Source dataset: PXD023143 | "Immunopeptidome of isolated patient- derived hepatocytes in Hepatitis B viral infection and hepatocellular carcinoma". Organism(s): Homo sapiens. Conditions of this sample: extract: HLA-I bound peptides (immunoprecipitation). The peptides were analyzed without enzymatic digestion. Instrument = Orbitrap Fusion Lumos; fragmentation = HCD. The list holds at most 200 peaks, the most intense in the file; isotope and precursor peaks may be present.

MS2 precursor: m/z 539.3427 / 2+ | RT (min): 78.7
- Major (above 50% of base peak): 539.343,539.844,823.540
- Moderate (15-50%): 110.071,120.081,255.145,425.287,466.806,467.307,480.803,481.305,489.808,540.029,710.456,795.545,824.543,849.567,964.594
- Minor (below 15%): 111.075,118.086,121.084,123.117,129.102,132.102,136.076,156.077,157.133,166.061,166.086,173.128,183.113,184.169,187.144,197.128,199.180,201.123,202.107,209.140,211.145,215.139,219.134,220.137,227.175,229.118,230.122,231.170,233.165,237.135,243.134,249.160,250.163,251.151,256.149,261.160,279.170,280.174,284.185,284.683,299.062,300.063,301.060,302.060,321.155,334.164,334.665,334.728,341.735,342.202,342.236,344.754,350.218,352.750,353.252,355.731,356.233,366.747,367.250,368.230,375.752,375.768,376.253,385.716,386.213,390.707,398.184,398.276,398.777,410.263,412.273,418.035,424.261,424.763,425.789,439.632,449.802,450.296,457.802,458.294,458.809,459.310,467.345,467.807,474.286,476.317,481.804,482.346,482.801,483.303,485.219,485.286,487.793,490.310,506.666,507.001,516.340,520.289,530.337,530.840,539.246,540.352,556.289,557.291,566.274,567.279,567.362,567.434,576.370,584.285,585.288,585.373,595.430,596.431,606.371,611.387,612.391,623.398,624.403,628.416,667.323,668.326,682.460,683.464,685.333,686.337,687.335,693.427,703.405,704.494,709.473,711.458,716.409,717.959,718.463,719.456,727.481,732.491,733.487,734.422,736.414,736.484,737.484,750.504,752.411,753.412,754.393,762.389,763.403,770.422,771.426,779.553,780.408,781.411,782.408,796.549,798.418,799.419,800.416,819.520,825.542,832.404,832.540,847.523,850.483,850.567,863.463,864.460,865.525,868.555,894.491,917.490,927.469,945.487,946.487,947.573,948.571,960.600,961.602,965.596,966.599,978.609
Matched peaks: {"110.071": "immonium H", "111.075": "immonium H 13C", "118.086": "y1+", "199.180": "internal-LL-CO", "201.123": "a2+", "227.175": "internal-LL", "229.118": "b2+", "230.122": "b2+ 13C", "237.135": "y2-H2O+", "251.151": "internal-IH", "255.145": "y2+", "256.149": "y2+ 13C", "342.202": "b3+", "350.218": "y3-H2O+", "355.731": "b6++", "356.233": "b6++ 13C", "368.230": "y3+", "412.273": "b7++", "425.287": "y7++", "425.789": "y7++ 13C", "474.286": "y8-NH3++", "480.803": "b8++", "481.305": "b8++ 13C", "481.804": "b8++ 13C2", "482.346": "internal-LLRV", "482.801": "y8++", "483.303": "y8++ 13C", "530.337": "p-H2O++", "530.840": "p-H2O++ 13C", "539.343": "p++", "539.844": "p++ 13C", "606.371": "y5-NH3+", "611.387": "b5+", "612.391": "b5+ 13C", "623.398": "y5+", "624.403": "y5+ 13C", "682.460": "a6+", "683.464": "a6+ 13C", "693.427": "b6-NH3+", "710.456": "b6+", "711.458": "b6+ 13C", "719.456": "y6-NH3+", "736.484": "y6+", "737.484": "y6+ 13C", "795.545": "a7+", "796.549": "a7+ 13C", "823.540": "b7+", "824.543": "b7+ 13C", "825.542": "b7+ 13C2", "832.540": "y7-NH3+", "849.567": "y7+", "850.567": "y7+ 13C", "947.573": "y8-NH3+", "948.571": "y8-NH3+ 13C", "960.600": "b8+", "961.602": "b8+ 13C", "964.594": "y8+", "965.596": "y8+ 13C", "966.599": "y8+ 13C2"}
First choice: IDLLRVIHV
Estimated probability: 0.99
Theoretical neutral mass: 1076.6706 Da; Precursor mass error: +0.2 ppm; Protein: Ataxin-10 (ATXN10, Q9UBB4); Protein's organism: Homo sapiens; Precursor neutral mass: 1076.671 Da; Order not fixed by the main ion series: none